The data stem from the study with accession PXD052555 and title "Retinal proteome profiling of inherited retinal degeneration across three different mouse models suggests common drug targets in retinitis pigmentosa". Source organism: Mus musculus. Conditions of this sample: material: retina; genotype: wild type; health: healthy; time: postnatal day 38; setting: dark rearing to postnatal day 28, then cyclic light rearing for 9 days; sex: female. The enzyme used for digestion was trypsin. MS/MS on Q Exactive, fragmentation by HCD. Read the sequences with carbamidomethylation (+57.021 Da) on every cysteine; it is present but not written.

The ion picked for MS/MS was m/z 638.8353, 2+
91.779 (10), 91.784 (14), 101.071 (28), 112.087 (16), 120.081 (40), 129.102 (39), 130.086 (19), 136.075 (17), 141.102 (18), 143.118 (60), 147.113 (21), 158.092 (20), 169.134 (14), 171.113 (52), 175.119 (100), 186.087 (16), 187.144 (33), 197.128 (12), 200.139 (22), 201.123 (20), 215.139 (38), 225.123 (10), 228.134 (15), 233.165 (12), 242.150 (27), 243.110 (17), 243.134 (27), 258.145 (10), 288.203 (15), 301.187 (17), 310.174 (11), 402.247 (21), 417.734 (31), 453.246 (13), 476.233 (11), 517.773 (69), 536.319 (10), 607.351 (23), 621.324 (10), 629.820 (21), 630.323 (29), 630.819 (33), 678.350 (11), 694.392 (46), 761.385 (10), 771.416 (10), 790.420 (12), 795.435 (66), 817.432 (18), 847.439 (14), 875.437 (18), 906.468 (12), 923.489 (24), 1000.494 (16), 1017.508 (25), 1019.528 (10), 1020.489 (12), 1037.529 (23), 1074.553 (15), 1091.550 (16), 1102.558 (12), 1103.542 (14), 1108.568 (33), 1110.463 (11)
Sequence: LEAERFENLR, 99%
Calculated monoisotopic mass: 1275.6571 Da
Bond coverage: 6 of 9
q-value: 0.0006
Taxon: Mus musculus
Observed mass: 1275.656 Da
Residues the ladder does not order: L1-E2, A3-E4, F6-E7
Interpreted peaks: immonium R-NH3 (112.087), immonium F (120.081), y1-NH3 (158.092), y1 (175.119), a2 (215.139), b2-H2O (225.123), b2 (243.134), y2 (288.203), y3 (402.247), y6 2+ (417.734), y8 2+ (517.773), precursor-NH3 2+ (630.323), precursor-NH3 2+ isotope (630.819), y5 (678.350), y6-NH3 (817.432), b7 (875.437), y8-NH3 (1017.508), a9 (1074.553), b9 (1102.558)